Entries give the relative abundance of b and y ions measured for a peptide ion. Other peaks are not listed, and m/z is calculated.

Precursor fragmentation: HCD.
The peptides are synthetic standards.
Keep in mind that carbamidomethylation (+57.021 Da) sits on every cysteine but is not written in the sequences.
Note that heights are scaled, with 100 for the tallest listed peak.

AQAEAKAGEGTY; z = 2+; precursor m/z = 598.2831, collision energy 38
136.074 Th, 25 "imm(Y)";
182.081 Th, 41 "y1+";
200.103 Th, 100 "b2+";
271.140 Th, 22 "b3+";
283.129 Th, 12 "y2+";
340.150 Th, 3 "y3+";
469.193 Th, 1 "y4+";
599.315 Th, 1 "b6+";
670.352 Th, 3 "b7+";
725.346 Th, 17 "y7+";
727.373 Th, 2 "b8+";
796.384 Th, 18 "y8+";
856.416 Th, 1 "b9+";
913.437 Th, 2 "b10+";
925.426 Th, 9 "y9+";
996.463 Th, 21 "y10+";
1014.485 Th, 1 "b11+"

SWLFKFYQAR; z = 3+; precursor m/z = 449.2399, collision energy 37
175.119 Th, 38 "y1+";
246.156 Th, 7 "y2+";
274.119 Th, 26 "b2+";
374.215 Th, 17 "y3+";
387.203 Th, 3 "b3+";
406.724 Th, 9 "y6++";
480.259 Th, 5 "y7++";
537.278 Th, 52 "y4+";
684.346 Th, 100 "y5+";
812.441 Th, 34 "y6+";
959.510 Th, 10 "y7+"

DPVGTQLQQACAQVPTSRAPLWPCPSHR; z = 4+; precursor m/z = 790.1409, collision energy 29
175.119 Th, 11 "y1+";
213.087 Th, 4 "b2+";
312.155 Th, 5 "b3+";
328.650 Th, 1 "y5++";
369.177 Th, 2 "b4+";
377.177 Th, 12 "y6++";
470.216 Th, 4 "y7++";
470.225 Th, 4 "b5+";
496.263 Th, 16 "y4+";
598.283 Th, 7 "b6+";
656.293 Th, 5 "y5+";
711.367 Th, 12 "b7+";
732.370 Th, 1 "y12++";
753.346 Th, 30 "y6+";
782.894 Th, 2 "y13++";
831.420 Th, 100 "y14++";
839.426 Th, 10 "b8+";
880.954 Th, 16 "y15++";
939.425 Th, 3 "y7+";
944.984 Th, 13 "y16++";
949.469 Th, 2 "y25+++";
967.484 Th, 6 "b9+";
980.502 Th, 11 "y17++";
1038.521 Th, 8 "b10+";
1052.509 Th, 3 "y8+";
1060.517 Th, 10 "y18++";
1096.036 Th, 6 "y19++";
1149.562 Th, 2 "y9+";
1160.065 Th, 2 "y20++"

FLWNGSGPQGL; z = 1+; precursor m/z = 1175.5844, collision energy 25
261.160 Th, 3 "b2+";
414.235 Th, 100 "y4+";
447.239 Th, 5 "b3+";
471.256 Th, 96 "y5+";
558.288 Th, 37 "y6+";
561.282 Th, 11 "b4+";
615.310 Th, 90 "y7+";
618.303 Th, 11 "b5+";
705.336 Th, 22 "b6+";
729.353 Th, 78 "y8+";
762.357 Th, 28 "b7+";
859.410 Th, 9 "b8+";
915.432 Th, 93 "y9+";
987.468 Th, 50 "b9+";
1028.516 Th, 7 "y10+";
1044.490 Th, 26 "b10+"

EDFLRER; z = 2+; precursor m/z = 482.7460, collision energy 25
175.119 Th, 13 "y1+";
245.077 Th, 3 "b2+";
287.177 Th, 1 "y4++";
304.162 Th, 4 "y2+";
360.711 Th, 100 "y5++";
392.145 Th, 2 "b3+";
418.225 Th, 19 "y6++";
460.263 Th, 2 "y3+";
573.347 Th, 1 "y4+";
661.330 Th, 2 "b5+";
720.415 Th, 1 "y5+";
790.373 Th, 9 "b6+"

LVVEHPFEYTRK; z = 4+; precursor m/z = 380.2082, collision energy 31
147.113 Th, 14 "y1+";
213.160 Th, 11 "b2+";
284.166 Th, 9 "y4++";
303.214 Th, 4 "y2+";
314.168 Th, 8 "y7+++";
359.854 Th, 7 "y8+++";
404.262 Th, 16 "y3+";
422.222 Th, 5 "y6++";
435.891 Th, 5 "y10+++";
470.748 Th, 46 "y7++";
539.277 Th, 32 "y8++";
567.325 Th, 33 "y4+";
603.799 Th, 20 "y9++";
653.333 Th, 23 "y10++";
696.367 Th, 25 "y5+";
843.436 Th, 25 "y6+";
940.489 Th, 100 "y7+"

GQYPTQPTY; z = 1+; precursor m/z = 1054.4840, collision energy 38
182.081 Th, 11 "y1+";
186.087 Th, 100 "b2+";
283.129 Th, 57 "y2+";
349.151 Th, 25 "b3+";
380.182 Th, 61 "y3+";
446.203 Th, 8 "b4+";
508.240 Th, 3 "y4+";
547.251 Th, 4 "b5+";
675.310 Th, 2 "b6+";
706.341 Th, 3 "y6+";
869.404 Th, 1 "y7+"

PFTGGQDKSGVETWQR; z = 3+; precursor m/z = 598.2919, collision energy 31
175.119 Th, 8 "y1+";
245.128 Th, 32 "b2+";
245.132 Th, 32 "y3++";
303.178 Th, 3 "y2+";
346.176 Th, 10 "b3+";
403.198 Th, 2 "b4+";
459.719 Th, 2 "b9++";
460.219 Th, 1 "b5+";
488.230 Th, 2 "b10++";
489.257 Th, 6 "y3+";
537.764 Th, 1 "b11++";
545.786 Th, 3 "y9++";
588.278 Th, 4 "b6+";
590.305 Th, 15 "y4+";
602.286 Th, 2 "b12++";
603.299 Th, 4 "y10++";
667.328 Th, 2 "y11++";
695.839 Th, 9 "y12++";
703.305 Th, 5 "b7+";
719.347 Th, 17 "y5+";
724.350 Th, 27 "y13++";
774.874 Th, 100 "y14++";
818.416 Th, 4 "y6+";
831.400 Th, 4 "b8+";
848.408 Th, 40 "y15++";
875.437 Th, 13 "y7+";
962.469 Th, 13 "y8+";
1074.521 Th, 1 "b11+";
1090.564 Th, 3 "y9+";
1205.591 Th, 1 "y10+"

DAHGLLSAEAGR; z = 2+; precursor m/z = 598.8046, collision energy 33
175.119 Th, 7 "y1+";
187.071 Th, 1 "b2+";
232.140 Th, 2 "y2+";
303.178 Th, 13 "y3+";
324.130 Th, 37 "b3+";
381.152 Th, 30 "b4+";
432.220 Th, 4 "y4+";
494.236 Th, 18 "b5+";
503.257 Th, 9 "y5+";
505.773 Th, 70 "y10++";
541.291 Th, 6 "y11++";
590.289 Th, 42 "y6+";
607.320 Th, 6 "b6+";
694.352 Th, 2 "b7+";
703.373 Th, 44 "y7+";
765.389 Th, 1 "b8+";
816.457 Th, 25 "y8+";
873.479 Th, 100 "y9+";
894.432 Th, 1 "b9+";
965.469 Th, 1 "b10+";
1010.538 Th, 3 "y10+"

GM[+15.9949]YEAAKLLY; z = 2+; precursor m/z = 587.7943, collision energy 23
182.081 Th, 72 "y1+";
205.064 Th, 52 "b2+";
295.165 Th, 35 "y2+";
368.127 Th, 19 "b3+";
384.173 Th, 2 "b7++";
408.249 Th, 4 "y3+";
440.715 Th, 17 "b8++";
485.766 Th, 11 "y8++";
497.170 Th, 15 "b4+";
497.257 Th, 29 "b9++";
536.344 Th, 14 "y4+";
559.284 Th, 6 "y9++";
568.207 Th, 8 "b5+";
607.381 Th, 23 "y5+";
639.244 Th, 14 "b6+";
678.419 Th, 41 "y6+";
767.339 Th, 13 "b7+";
807.461 Th, 33 "y7+";
880.423 Th, 76 "b8+";
970.524 Th, 100 "y8+";
993.507 Th, 77 "b9+"

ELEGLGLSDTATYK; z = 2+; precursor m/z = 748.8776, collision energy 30
147.113 Th, 19 "y1+";
243.134 Th, 31 "b2+";
310.176 Th, 9 "y2+";
372.177 Th, 6 "b3+";
429.198 Th, 12 "b4+";
482.261 Th, 11 "y4+";
542.282 Th, 4 "b5+";
583.309 Th, 15 "y5+";
599.304 Th, 5 "b6+";
684.356 Th, 4 "y13++";
698.336 Th, 9 "y6+";
785.368 Th, 42 "y7+";
898.452 Th, 18 "y8+";
955.473 Th, 100 "y9+";
1068.557 Th, 11 "y10+";
1125.579 Th, 31 "y11+";
1254.621 Th, 16 "y12+"

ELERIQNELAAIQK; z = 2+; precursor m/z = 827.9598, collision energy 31
147.113 Th, 49 "y1+";
243.134 Th, 13 "b2+";
275.171 Th, 75 "y2+";
372.177 Th, 7 "b3+";
388.255 Th, 45 "y3+";
459.293 Th, 30 "y4+";
506.757 Th, 32 "b8++";
530.330 Th, 27 "y5+";
563.299 Th, 37 "b9++";
598.817 Th, 63 "b10++";
634.336 Th, 41 "b11++";
642.375 Th, 11 "y11++";
769.420 Th, 11 "b6+";
1012.506 Th, 44 "b8+";
1125.590 Th, 29 "b9+";
1196.627 Th, 51 "b10+";
1267.664 Th, 100 "b11+";
1380.748 Th, 98 "b12+";
1508.807 Th, 14 "b13+"

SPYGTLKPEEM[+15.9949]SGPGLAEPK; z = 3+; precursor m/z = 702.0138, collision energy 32
147.113 Th, 9 "y1+";
185.092 Th, 55 "b2+";
244.166 Th, 100 "y2+";
348.155 Th, 14 "b3+";
356.205 Th, 15 "y7++";
373.208 Th, 5 "y3+";
374.205 Th, 1 "b7++";
384.716 Th, 2 "y8++";
405.177 Th, 8 "b4+";
428.232 Th, 1 "y9++";
444.245 Th, 10 "y4+";
487.253 Th, 1 "b9++";
501.750 Th, 1 "y10++";
506.225 Th, 4 "b5+";
551.774 Th, 1 "b10++";
557.329 Th, 2 "y5+";
614.351 Th, 6 "y6+";
619.309 Th, 5 "b6+";
625.292 Th, 2 "b11++";
679.319 Th, 13 "y13++";
697.319 Th, 1 "b13++";
711.404 Th, 19 "y7+";
743.366 Th, 8 "y14++";
747.404 Th, 2 "b7+";
768.425 Th, 11 "y8+";
774.356 Th, 2 "b15++";
799.908 Th, 3 "y15++";
830.898 Th, 1 "b16++";
850.432 Th, 3 "y16++";
855.457 Th, 13 "y9+";
878.943 Th, 18 "y17++";
960.475 Th, 14 "y18++";
973.499 Th, 1 "b9+";
1002.492 Th, 3 "y10+";
1102.542 Th, 1 "b10+";
1131.535 Th, 2 "y11+";
1249.577 Th, 1 "b11+";
1260.578 Th, 1 "y12+";
1357.630 Th, 21 "y13+";
1393.630 Th, 1 "b13+";
1485.725 Th, 1 "y14+"